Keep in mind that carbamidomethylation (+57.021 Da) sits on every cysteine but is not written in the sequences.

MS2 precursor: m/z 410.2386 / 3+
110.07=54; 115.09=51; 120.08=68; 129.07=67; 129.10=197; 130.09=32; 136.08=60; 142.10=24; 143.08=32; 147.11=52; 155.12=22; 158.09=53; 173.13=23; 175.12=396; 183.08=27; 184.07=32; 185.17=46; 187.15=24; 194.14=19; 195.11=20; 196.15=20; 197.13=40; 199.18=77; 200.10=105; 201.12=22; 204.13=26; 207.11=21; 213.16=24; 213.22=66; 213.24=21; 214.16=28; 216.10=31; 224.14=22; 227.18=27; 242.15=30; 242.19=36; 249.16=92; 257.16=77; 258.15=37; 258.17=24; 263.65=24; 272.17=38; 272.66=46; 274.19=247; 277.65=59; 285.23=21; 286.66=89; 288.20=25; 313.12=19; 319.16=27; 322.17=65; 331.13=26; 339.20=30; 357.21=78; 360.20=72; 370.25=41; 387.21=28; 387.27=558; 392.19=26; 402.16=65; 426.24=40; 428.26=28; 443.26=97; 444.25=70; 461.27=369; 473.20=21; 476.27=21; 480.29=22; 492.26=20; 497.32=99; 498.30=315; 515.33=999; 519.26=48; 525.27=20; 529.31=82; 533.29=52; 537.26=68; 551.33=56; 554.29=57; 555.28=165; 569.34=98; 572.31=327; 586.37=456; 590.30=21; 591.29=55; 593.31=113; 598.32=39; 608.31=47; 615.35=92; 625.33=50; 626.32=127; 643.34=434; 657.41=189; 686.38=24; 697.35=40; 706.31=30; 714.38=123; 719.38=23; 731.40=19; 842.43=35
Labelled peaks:
- 175.12: y1 +R
- 274.19: y2 +V
- 387.27: y3 +L
- 194.14: y3²⁺
- 515.33: y4 +Q
- 258.17: y4²⁺
- 586.37: y5 +A
- 657.41: y6 +A
- 242.19: b2 +KL
- 357.21: b3 +D
- 444.25: b4 +S
- 572.31: b5 +Q
- 286.66: b5²⁺
- 643.34: b6 +A
- 322.17: b6²⁺
- 714.38: b7 +A
- 842.43: b8 +Q
- 158.09: y1-NH3
- 257.16: y2-NH3
- 370.25: y3-NH3
- 497.32: y4-H2O
- 498.30: y4-NH3
- 569.34: y5-NH3
- 339.20: b3-H2O
- 426.24: b4-H2O
- 554.29: b5-H2O
- 555.28: b5-NH3
- 277.65: b5-H2O²⁺
- 625.33: b6-H2O
- 626.32: b6-NH3
- 697.35: b7-NH3
- 615.35: a6
- 686.38: a7
- 115.09: AA-CO internal
- 143.08: AA internal
- 185.17: LV-CO internal
- 200.10: QA internal
- 213.16: LV internal
- 214.16: QL-CO internal
- 216.10: SQ internal
- 242.15: QL internal
- 313.12: DSQ-H2O internal
- 331.13: DSQ internal
- 402.16: DSQA internal
Assignment: KLDSQAAQLVR
Probability correct: 99%
Alternatives: none close
Formula: C52H93N17O17
Calculated mass: 1227.6935 Da
Precursor error: +0.4 ppm
Backbone bonds with an ion: 9 of 10
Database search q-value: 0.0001
Precursor neutral mass: 1227.694 Da

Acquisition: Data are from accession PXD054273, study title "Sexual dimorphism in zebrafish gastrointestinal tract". Source organism: Danio rerio. Recorded for this sample: material: gastrointestinal tract. For digestion, trypsin was used. The spectra come from Q Exactive HF, and fragmentation was by HCD.